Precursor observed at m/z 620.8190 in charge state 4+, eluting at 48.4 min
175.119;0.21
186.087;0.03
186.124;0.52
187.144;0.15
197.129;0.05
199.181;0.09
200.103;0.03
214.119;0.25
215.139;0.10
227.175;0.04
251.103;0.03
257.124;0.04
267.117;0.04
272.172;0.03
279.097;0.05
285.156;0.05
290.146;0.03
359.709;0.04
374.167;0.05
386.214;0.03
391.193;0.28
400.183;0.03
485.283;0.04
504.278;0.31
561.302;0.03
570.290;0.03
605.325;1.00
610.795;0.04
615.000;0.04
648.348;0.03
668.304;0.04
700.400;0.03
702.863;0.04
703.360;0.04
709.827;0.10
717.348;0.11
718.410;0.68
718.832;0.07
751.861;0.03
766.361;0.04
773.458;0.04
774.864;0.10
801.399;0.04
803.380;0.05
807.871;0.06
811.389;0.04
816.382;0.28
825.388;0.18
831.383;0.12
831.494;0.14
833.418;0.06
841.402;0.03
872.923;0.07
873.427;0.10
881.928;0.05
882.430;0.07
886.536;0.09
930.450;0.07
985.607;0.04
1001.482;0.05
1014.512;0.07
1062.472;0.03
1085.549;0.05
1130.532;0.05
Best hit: NVADGIAHVHASFNN[Deamidated]TIITITDR
Confidence: 80%
Other contenders: NVADGIAHVHASFN[Deamidated]NTIITITDR - 20%
Protein match: Small ribosomal subunit protein uS11 (rpsK, Q0K643) | Residues: 18-40 | Species: Cupriavidus necator | Neutral mass: 2479.247 Da
Peak identities under the best match:
- y1, 175.119
- a2, 186.124
- int(TI-CO), 187.144
- int(TI-H2O), 197.129
- int(II-CO), 199.181
- b2, 214.119
- int(TI), 215.139
- int(II), 227.175
- b3, 285.156
- y2, 290.146
- y6 2+, 359.709
- y3-NH3, 374.167
- y3, 391.193
- b4, 400.183
- y4, 504.278
- b6, 570.290
- y5, 605.325
- y6-H2O, 700.400
- b14 2+, 717.348
- y6, 718.410
- b15 2+, 774.864
- b16-H2O 2+, 816.382
- b16 2+, 825.388
- y7, 831.494
- b17-H2O 2+, 872.923
- b17-H2O 2+ 13C, 873.427
- b17 2+, 881.928
- b17 2+ 13C, 882.430
- b10, 1014.512
- b11, 1085.549

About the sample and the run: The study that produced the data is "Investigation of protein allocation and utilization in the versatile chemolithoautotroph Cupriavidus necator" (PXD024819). Organism of origin: Cupriavidus necator H16. Sample conditions: strain: H16 (DSM 428); genome: GCA_000009285.2; material: whole cells; setting: chemostat steady state; medium: minimal medium, ammonium limitation (fructose carbon source); dilution rate: 0.25 per hour. The protease here was trypsin. Mass spectrometer Q Exactive HF, fragmentation HCD.